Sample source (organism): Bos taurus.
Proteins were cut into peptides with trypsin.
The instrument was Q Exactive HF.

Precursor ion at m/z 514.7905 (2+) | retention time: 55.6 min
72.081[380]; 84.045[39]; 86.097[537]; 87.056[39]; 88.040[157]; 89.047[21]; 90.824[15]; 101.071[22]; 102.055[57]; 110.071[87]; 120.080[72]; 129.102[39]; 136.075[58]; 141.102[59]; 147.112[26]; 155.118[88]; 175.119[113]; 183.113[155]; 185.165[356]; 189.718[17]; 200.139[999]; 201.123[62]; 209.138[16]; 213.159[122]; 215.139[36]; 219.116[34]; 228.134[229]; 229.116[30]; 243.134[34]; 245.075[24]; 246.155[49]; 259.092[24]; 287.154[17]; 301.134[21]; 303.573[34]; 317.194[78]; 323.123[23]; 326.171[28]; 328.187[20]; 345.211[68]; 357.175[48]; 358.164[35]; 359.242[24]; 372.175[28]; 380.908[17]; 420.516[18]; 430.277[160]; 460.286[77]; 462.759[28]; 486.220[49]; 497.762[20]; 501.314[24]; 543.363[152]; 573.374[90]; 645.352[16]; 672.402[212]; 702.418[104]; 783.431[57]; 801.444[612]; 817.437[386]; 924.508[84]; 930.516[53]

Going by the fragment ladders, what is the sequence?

For precursor m/z 514.7905 and charge 2+: neutral mass 1027.566 Da.

The y ladder begins at 19.018 (water plus a proton) and is read from the C-terminus:
y1 175.119: +156.101 = R
y2 246.155: +71.036 = A
y3 317.194: +71.039 = A
y4 430.277: +113.083 = L/I
y5 543.363: +113.086 = L/I
y6 672.402: +129.039 = E
y7 801.444: +129.042 = E
Subtracting the last y ion from MH+: 227.13 = maybe A + R, or L/I + N, or Q + V; order not shown

For the b series, read from the N-terminus and start from a proton (1.007):
b2 228.134: +227.127 = maybe A + R, or L/I + N, or Q + V; order not shown
b3 357.175: +129.041 = E
b4 486.220: +129.045 = E
b? 783.431: +297.211 = a stretch of undetermined residues
Last b ion to MH+ minus water: 227.13 = maybe A + R, or L/I + N, or Q + V; order not shown

Combined: <227.127>EELLAAR. These steps give only the mass of each gap. L = Leu or Ile.

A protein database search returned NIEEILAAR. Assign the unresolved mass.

NI weighs 227.127, for the gap of 227.127.
The peptide's calculated mass is 1027.566 Da.

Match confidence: firm
Identified fragments: {"y1 +R": 175.119, "y2 +A": 246.155, "y3 +A": 317.194, "y4 +L": 430.277, "y5 +I": 543.363, "y6 +E": 672.402, "y7 +E": 801.444, "b2 +NI": 228.134, "b3 +E": 357.175, "b4 +E": 486.220, "b7 +ILA": 783.431, "y6-NH3²⁺": 328.187, "a1": 87.056, "a2": 200.139, "int IE-CO": 215.139, "int IE": 243.134, "int EE": 259.092, "int IEE": 372.175, "imm E-H2O": 84.045, "imm L/I": 86.097, "imm E": 102.055}
Probable second peptide in the scan: VLDELTLAR/2 at m/z 515.30, with b2 213.159, y3 359.242, y4 460.286, y5 573.374, y6 702.418, y7 817.437